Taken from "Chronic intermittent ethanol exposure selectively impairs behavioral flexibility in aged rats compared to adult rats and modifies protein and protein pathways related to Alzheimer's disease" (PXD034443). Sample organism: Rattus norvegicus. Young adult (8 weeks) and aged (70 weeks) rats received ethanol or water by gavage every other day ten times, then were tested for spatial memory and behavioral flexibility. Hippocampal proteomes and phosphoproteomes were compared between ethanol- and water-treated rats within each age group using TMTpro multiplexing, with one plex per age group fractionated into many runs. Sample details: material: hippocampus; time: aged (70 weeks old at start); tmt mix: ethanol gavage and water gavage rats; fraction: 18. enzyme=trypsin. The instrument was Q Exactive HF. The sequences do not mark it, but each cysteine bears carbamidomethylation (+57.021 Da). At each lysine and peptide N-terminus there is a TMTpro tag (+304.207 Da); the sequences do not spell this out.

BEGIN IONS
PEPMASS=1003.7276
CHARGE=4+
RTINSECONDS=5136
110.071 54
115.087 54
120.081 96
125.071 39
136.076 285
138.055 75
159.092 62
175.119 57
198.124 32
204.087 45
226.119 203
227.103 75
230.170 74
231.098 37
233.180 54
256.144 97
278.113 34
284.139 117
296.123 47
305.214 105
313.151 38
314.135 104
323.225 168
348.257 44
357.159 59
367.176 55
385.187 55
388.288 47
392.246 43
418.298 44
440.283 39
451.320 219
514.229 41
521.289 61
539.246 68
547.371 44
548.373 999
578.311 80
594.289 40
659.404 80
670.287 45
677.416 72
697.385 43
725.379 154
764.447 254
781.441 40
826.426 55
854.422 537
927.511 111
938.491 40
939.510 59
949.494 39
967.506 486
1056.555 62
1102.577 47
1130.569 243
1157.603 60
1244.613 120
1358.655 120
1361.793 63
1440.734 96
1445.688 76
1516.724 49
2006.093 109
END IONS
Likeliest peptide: SEGFELYNNSAQNGSPESPQMPWTEYSEPK (confident, 99%)
Modifications: only the fixed ones; Molecular formula: C164[13C]14H261N39[15N]4O60S; Precursor error: +1.2 ppm; Share of listed intensity explained: 84%; Backbone bonds with an ion: 19 of 29; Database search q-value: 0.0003; Source protein: Afadin (Afdn, O35889); Species: Rattus norvegicus; Order taken from the database: Q12-M21, P22-W23
Peak identities:
mz,ion
120.081,Imm-F
136.076,Imm-Y
159.092,Imm-W
198.124,internal PQ-CO
226.119,internal PQ
227.103,internal PE
231.098,internal TE
256.144,internal PW-CO
278.113,internal YN
284.139,internal PW
296.123,internal SPE-H2O
305.214,tag ion
313.151,internal SPQ
314.135,internal SPE
357.159,internal PQM
367.176,internal PWT-H2O
385.187,internal PWT
392.246,b1
451.320,y1
514.229,internal PWTE
521.289,b2
539.246,internal PESPQ
548.373,y2
578.311,b3
659.404,y3-H2O
670.287,internal PESPQM
677.416,y3
697.385,a4
725.379,b4
764.447,y4
826.426,a5
854.422,b5
927.511,y5
939.510,a6
949.494,b6-H2O
967.506,b6
1056.555,y6
1102.577,a7
1130.569,b7
1157.603,y7
1244.613,b8
1358.655,b9
1440.734,y9
1445.688,b10
1516.724,b11